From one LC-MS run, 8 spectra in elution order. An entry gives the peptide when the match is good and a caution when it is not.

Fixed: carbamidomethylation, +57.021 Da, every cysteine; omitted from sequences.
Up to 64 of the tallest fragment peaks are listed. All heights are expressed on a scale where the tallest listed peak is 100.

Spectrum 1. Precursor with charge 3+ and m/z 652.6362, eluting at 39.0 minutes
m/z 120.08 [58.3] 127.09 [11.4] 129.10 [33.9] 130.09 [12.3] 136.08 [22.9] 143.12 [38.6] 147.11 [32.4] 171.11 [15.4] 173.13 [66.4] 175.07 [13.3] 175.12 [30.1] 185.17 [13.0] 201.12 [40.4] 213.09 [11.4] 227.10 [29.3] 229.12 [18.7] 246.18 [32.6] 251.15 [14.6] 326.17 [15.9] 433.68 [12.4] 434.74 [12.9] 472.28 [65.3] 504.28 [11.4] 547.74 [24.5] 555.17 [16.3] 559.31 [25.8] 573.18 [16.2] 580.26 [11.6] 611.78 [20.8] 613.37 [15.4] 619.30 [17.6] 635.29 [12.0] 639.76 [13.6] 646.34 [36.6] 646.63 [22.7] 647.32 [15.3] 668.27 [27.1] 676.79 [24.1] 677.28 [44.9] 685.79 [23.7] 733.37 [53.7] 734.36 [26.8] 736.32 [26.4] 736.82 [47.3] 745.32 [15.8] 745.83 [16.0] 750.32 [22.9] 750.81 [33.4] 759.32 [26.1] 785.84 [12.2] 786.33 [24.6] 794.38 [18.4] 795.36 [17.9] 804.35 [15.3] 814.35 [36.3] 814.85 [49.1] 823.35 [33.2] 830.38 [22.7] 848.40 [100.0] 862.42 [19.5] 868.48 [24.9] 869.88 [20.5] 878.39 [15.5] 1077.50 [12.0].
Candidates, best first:
1. SIQEIQELDKDDESLR + a calcium ion in place of two protons (+37.947 Da) (site open)	40%
Matched peaks: 175.12 is y1+ +R; 619.30 is y5+; 862.42 is y7+ +KD; 814.35 is y13++; 878.39 is y14++ +Q; 201.12 is b2+ +SI; 611.78 is b10++; 869.88 is y14-NH3++; 173.13 is a2+; 646.63 is prec-H2O+++; 814.85 is y13++ isotope

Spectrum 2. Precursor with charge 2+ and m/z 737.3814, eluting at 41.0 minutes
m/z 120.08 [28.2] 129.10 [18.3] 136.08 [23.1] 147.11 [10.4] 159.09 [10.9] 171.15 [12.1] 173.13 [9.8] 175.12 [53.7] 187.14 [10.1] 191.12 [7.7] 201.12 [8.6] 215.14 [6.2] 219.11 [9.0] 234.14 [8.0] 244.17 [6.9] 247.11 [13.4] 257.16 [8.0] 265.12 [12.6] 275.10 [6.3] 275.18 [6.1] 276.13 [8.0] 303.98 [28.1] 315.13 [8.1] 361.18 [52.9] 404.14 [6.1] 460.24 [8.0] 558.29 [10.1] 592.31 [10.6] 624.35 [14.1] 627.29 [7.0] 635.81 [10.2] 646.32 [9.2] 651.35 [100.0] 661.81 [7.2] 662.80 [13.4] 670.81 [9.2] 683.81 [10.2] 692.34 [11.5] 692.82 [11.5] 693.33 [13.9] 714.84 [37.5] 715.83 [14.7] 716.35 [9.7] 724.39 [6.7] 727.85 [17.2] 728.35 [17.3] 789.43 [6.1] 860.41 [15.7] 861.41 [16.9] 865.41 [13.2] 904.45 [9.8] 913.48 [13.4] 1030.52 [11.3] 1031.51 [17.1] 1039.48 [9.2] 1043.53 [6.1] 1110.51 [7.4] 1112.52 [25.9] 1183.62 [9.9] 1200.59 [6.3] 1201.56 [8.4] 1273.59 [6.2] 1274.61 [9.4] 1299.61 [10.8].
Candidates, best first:
1. GDAAVRDELMAAVR	90%
Matched peaks: 175.12 is y1+ +R; 789.43 is y7+; 904.45 is y8+ +D; 651.35 is y12++; 315.13 is b4+; 257.16 is y2-NH3+; 1043.53 is y9-NH3+

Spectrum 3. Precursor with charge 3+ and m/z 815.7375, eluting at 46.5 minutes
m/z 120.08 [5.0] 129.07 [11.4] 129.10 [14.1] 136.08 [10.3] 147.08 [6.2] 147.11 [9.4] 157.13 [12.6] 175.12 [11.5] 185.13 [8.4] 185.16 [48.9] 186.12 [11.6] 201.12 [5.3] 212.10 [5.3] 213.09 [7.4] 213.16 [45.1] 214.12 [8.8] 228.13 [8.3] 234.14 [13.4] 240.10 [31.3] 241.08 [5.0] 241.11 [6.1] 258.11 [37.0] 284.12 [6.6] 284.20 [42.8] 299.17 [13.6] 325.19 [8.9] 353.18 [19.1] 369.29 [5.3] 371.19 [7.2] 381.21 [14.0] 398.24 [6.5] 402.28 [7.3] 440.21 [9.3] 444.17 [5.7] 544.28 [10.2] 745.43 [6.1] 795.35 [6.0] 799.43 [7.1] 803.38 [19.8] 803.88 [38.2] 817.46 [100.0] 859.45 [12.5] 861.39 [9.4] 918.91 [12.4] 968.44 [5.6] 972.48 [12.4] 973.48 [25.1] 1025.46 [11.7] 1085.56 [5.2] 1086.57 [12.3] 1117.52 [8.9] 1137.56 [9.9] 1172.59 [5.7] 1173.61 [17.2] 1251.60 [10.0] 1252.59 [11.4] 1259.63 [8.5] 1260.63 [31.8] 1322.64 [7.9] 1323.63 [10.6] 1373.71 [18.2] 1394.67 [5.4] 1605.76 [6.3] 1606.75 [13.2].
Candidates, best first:
1. VIAINVDDPDAANYNDIN[Deamidated]DVKR	70%
2. VIAINVDDPDAANYN[Deamidated]DINDVKR	10%
The fragments leave the site open.
Matched peaks, assuming the first: 175.12 is y1+ +R; 402.28 is y3+ +VK; 745.43 is y6+ +IN[Deamidated]D; 1137.56 is y9+ +YND; 1251.60 is y10+ +N; 1322.64 is y11+ +A; 1605.76 is y14+ +PDA; 803.38 is y14++; 213.16 is b2+ +VI; 284.20 is b3+ +A; 185.16 is a2+; 258.11 is int. DAA; 284.12 is int. PDA; 299.17 is int. AIN; 398.24 is int. AINV; 444.17 is int. NVDD; 136.08 is imm Y; 803.88 is y14++ isotope; 1252.59 is y10+ isotope

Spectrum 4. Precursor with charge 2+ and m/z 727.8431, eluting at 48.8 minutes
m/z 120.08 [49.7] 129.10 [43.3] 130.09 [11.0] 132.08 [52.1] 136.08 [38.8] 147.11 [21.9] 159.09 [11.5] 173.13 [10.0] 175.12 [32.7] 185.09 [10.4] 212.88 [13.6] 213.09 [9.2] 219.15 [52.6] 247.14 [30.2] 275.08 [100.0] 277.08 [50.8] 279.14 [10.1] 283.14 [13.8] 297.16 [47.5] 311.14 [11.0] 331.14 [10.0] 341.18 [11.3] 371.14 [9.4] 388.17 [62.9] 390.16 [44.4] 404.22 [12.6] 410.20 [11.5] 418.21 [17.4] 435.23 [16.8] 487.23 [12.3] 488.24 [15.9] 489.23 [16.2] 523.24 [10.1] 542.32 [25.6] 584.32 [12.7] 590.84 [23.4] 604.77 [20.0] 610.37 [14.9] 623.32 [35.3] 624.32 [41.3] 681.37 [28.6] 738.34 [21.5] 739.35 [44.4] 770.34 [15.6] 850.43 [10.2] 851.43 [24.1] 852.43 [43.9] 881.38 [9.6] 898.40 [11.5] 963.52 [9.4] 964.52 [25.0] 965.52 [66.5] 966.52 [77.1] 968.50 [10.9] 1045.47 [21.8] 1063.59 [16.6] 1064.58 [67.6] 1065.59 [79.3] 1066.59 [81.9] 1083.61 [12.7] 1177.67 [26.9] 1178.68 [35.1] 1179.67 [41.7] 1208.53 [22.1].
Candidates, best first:
1. FVYFQNHDAADK	90%
Matched peaks: 147.11 is y1+ +K; 404.22 is y4+ +AAD; 770.34 is y7+ +NHD; 898.40 is y8+ +Q; 1045.47 is y9+ +F; 523.24 is y9++; 1208.53 is y10+ +Y; 604.77 is y10++; 247.14 is b2+ +FV; 129.10 is y1-H2O+; 130.09 is y1-NH3+; 881.38 is y8-NH3+; 219.15 is a2+; 120.08 is imm F; 136.08 is imm Y

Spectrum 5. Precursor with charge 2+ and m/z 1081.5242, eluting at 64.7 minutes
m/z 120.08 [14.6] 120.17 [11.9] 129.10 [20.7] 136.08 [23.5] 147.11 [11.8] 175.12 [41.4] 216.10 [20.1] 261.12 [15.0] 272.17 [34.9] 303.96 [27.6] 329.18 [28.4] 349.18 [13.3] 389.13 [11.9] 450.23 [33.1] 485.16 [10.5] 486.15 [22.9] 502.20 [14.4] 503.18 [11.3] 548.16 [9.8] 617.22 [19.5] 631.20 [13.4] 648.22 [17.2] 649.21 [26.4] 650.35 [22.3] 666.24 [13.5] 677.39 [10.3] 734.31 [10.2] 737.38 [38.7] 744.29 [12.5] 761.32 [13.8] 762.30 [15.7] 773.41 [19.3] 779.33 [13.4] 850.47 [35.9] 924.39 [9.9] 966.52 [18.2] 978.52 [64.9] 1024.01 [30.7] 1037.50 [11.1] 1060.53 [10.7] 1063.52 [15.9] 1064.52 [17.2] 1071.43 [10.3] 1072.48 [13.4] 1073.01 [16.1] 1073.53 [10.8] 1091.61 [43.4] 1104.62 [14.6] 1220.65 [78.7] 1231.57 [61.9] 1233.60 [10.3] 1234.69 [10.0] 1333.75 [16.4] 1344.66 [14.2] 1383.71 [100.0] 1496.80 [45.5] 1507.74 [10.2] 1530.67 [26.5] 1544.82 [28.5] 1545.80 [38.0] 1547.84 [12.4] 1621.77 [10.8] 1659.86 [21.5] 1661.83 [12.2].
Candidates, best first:
1. TN[Deamidated]GDNYLYEIQLSSITSSR	90%
Matched peaks: 175.12 is y1+ +R; 349.18 is y3+ +SS; 450.23 is y4+ +T; 650.35 is y6+ +SI; 737.38 is y7+ +S; 850.47 is y8+ +L; 978.52 is y9+ +Q; 1091.61 is y10+ +I; 1220.65 is y11+ +E; 1383.71 is y12+ +Y; 1496.80 is y13+ +L; 1659.86 is y14+ +Y; 389.13 is b4+; 503.18 is b5+ +N; 666.24 is b6+ +Y; 779.33 is b7+ +L; 1071.43 is b9+ +YE; 485.16 is b5-H2O+; 486.15 is b5-NH3+; 648.22 is b6-H2O+; 649.21 is b6-NH3+; 761.32 is b7-H2O+; 762.30 is b7-NH3+; 924.39 is b8-H2O+; 1073.01 is prec-NH3++; 329.18 is int. QLS; 136.08 is imm Y

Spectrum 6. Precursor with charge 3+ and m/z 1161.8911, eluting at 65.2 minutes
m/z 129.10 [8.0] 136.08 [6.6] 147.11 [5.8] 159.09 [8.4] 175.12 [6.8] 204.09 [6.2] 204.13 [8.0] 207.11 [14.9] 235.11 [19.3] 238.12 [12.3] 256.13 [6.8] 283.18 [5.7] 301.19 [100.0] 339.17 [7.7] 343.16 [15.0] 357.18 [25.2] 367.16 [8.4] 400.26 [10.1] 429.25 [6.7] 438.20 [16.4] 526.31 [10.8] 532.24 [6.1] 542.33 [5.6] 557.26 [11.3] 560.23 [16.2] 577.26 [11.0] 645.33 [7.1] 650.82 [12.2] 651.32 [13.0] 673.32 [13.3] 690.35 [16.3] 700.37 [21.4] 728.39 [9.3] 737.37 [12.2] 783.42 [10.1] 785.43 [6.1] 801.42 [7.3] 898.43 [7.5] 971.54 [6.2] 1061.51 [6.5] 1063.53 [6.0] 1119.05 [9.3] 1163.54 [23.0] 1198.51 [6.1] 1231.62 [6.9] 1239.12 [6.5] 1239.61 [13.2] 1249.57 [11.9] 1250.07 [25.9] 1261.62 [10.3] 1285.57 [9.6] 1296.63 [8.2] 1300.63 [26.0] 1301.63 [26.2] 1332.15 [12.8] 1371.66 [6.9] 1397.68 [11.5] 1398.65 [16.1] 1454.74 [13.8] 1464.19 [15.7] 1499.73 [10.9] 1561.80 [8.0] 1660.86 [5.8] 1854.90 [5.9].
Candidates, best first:
1. AYIDNLMADGTCQDAAIVGYKDSPSVWAAVPGK	90%
Matched peaks: 147.11 is y1+ +K; 204.13 is y2+ +G; 301.19 is y3+ +P; 400.26 is y4+ +V; 542.33 is y6+ +AA; 1561.80 is y15+; 1660.86 is y16+ +V; 1239.12 is y24++; 1296.63 is y25++ +D; 1332.15 is y26++ +A; 1397.68 is y27++ +M; 235.11 is b2+ +AY; 577.26 is b5+ +IDN; 690.35 is b6+ +L; 1285.57 is b24++; 129.10 is y1-H2O+; 283.18 is y3-H2O+; 560.23 is b5-NH3+; 673.32 is b6-NH3+; 207.11 is a2+; 343.16 is int. IDN; 136.08 is imm Y; 159.09 is imm W

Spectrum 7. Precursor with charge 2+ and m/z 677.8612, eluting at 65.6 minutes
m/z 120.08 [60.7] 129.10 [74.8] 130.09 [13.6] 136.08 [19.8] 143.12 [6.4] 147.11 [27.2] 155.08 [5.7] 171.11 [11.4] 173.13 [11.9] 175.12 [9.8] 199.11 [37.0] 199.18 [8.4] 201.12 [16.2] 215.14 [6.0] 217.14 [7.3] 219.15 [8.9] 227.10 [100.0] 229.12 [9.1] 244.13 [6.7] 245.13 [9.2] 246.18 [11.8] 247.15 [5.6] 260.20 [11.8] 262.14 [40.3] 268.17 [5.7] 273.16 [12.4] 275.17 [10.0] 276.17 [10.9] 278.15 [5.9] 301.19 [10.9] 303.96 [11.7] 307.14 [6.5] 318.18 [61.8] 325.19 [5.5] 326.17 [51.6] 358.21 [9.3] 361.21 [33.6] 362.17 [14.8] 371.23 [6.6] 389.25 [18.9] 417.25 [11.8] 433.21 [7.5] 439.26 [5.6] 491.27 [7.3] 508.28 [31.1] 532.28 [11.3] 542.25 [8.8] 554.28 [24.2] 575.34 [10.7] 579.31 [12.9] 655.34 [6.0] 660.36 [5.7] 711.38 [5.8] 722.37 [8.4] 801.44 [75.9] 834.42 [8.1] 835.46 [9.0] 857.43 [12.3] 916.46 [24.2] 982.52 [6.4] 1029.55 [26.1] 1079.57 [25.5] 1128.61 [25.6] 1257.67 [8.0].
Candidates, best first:
1. PEVLDPESVELK	99%
Matched peaks: 147.11 is y1+ +K; 260.20 is y2+ +L; 575.34 is y5+ +SVE; 801.44 is y7+ +PE; 916.46 is y8+ +D; 1029.55 is y9+ +L; 1128.61 is y10+ +V; 1257.67 is y11+ +E; 227.10 is b2+ +PE; 326.17 is b3+ +V; 439.26 is b4+ +L; 554.28 is b5+ +D; 129.10 is y1-H2O+; 130.09 is y1-NH3+; 371.23 is y3-H2O+; 199.11 is a2+; 542.25 is int. PESVE

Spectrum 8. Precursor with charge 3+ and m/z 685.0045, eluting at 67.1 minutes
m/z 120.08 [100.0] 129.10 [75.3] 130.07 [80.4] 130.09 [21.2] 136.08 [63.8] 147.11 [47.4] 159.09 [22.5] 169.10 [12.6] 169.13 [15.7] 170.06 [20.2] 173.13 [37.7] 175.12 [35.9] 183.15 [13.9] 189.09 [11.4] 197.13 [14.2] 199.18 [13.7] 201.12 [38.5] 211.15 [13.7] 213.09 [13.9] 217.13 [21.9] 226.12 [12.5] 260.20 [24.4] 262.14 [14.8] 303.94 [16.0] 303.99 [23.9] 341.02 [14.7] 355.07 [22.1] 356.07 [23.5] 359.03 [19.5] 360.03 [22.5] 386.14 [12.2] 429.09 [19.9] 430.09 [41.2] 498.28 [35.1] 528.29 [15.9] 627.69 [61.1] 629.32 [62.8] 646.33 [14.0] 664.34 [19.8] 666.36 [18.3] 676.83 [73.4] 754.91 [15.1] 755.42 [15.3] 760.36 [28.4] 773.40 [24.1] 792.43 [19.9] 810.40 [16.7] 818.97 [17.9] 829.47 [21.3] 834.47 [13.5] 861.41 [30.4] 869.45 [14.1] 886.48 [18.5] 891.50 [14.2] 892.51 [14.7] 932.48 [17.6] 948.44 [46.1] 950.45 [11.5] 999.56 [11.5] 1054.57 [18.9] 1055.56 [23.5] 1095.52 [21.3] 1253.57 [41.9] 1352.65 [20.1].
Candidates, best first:
1. LSN[Deamidated]TQGVVSAFSTMMSVHR	60%
2. LSNTQGVVSAFSTMMSVHR at M+1	30%
The 1 Da shift has two readings: isotope or deamidation.
Matched peaks, assuming the first: 175.12 is y1+ +R; 498.28 is y4+ +SVH; 629.32 is y5+ +M; 760.36 is y6+ +M; 861.41 is y7+ +T; 948.44 is y8+ +S; 1095.52 is y9+ +F; 1253.57 is y11+ +SA; 1352.65 is y12+ +V; 676.83 is y12++; 201.12 is b2+ +LS; 810.40 is y15-NH3++; 869.45 is b9-H2O+; 173.13 is a2+; 120.08 is imm F

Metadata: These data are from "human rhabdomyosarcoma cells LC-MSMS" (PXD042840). Sample from Homo sapiens. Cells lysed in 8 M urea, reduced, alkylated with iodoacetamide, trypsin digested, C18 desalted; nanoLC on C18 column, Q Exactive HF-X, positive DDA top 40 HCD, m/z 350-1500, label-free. Sample conditions: run type: blank. The digest was prepared with trypsin. For these spectra the fragmentation method was HCD.